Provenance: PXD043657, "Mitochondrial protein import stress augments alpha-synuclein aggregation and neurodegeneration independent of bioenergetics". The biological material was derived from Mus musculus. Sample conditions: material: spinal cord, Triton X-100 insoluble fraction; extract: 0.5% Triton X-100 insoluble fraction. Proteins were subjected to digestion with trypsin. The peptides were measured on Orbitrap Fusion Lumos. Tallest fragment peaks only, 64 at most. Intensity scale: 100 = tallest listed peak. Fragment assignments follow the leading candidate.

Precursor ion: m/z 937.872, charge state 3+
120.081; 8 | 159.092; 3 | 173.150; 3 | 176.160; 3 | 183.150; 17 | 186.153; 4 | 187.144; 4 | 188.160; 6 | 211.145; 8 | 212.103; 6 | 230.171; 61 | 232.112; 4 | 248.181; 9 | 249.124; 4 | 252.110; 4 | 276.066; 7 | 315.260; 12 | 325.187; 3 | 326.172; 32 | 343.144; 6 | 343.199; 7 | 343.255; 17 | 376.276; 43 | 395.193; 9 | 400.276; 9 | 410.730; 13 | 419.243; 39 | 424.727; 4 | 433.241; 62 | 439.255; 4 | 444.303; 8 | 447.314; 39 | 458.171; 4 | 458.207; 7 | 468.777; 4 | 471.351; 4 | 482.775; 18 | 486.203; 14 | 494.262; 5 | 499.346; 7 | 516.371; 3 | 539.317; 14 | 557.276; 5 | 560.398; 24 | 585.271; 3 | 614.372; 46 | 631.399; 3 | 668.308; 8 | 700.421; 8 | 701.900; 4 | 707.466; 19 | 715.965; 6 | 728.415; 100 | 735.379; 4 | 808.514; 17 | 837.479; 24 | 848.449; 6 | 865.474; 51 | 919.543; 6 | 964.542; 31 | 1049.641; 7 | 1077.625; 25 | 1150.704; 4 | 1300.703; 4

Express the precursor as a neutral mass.
2810.594 Da, from (m/z − 1.00728) × 3.

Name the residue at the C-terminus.
Lysine (K).

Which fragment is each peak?
376.276 y1 | 447.314 y2 | 560.398 y3 | 707.466 y4 | 808.514 y5 | 1150.704 y8 | 343.255 b1 | 400.276 b2 | 499.346 b3 | 614.372 b4 | 728.415 b5 | 865.474 b6 | 433.241 b6++ | 964.542 b7 | 482.775 b7++ | 1077.625 b8 | 539.317 b8++ | 701.900 b11++ | 919.543 y6-NH3 | 848.449 b6-NH3 | 424.727 b6-NH3++ | 315.260 a1 | 471.351 a3 | 700.421 a5 | 837.479 a6 | 183.150 int. LP-CO | 211.145 int. LP | 249.124 int. TF | 252.110 int. NH | 276.066 int. DC(cam) | 325.187 int. TLQ-H2O | 326.172 int. PLD | 343.199 int. TLQ | 439.255 int. LPLD | 486.203 int. PLDC(cam) | 585.271 int. PLDC(cam)V | 120.081 imm F | 230.171 tag ion

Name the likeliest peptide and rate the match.
  (tmt)-IGVDNHVLPLDC(cam)VTLQTFLAK(tmt), probability 99%

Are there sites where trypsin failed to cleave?
It has none.

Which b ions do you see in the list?
b1, b2, b3, b4, b5, b6, b7, b8 and b11.

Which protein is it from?
Glycogen debranching enzyme (Agl, F8VPN4), residues 115 to 135.